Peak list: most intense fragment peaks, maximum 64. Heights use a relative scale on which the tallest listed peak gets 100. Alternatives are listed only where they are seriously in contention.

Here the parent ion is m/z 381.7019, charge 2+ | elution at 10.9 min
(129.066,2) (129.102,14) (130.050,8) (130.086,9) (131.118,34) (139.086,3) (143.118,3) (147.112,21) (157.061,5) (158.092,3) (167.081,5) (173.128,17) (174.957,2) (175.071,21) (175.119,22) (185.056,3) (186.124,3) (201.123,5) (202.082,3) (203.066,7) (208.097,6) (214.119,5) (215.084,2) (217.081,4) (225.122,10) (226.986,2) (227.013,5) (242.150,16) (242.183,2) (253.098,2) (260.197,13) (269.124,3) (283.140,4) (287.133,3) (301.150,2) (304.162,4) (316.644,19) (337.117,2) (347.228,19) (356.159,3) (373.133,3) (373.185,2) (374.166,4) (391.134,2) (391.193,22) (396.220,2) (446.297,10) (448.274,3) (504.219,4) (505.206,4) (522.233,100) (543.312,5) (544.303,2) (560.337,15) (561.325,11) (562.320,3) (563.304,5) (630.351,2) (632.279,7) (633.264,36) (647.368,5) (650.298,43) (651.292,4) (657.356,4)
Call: DSNVSLK
Est. probability: 99%
Lower-ranked matches: n/a
Mods: none
Chemical formula: C31H55N9O13
Theoretical neutral mass: 761.3919 Da
Precursor mass error: -3.5 ppm
Bonds covered: 6 of 6
Source protein: Histone acetyltransferase KAT6A (KAT6A, Q92794)
Protein's organism: Homo sapiens
Stretches of unproven order: none
Peak labels:
129.102: y(1)-H2O
130.086: y(1)-NH3
147.112: y(1)
175.071: a(2)
185.056: b(2)-H2O
203.066: b(2)
260.197: y(2)
283.140: SNV-H2O internal
301.150: SNV internal
347.228: y(3)
373.185: precursor-NH3++
446.297: y(4)
543.312: y(5)-NH3
560.337: y(5)
630.351: y(6)-NH3
647.368: y(6)

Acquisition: In terms of species, the sample is from Homo sapiens. Sample details: treatment: bait: KAT6A-P300 fusion. enzyme=trypsin. For these measurements the instrument was Orbitrap Exploris 480 and fragmentation was done by HCD.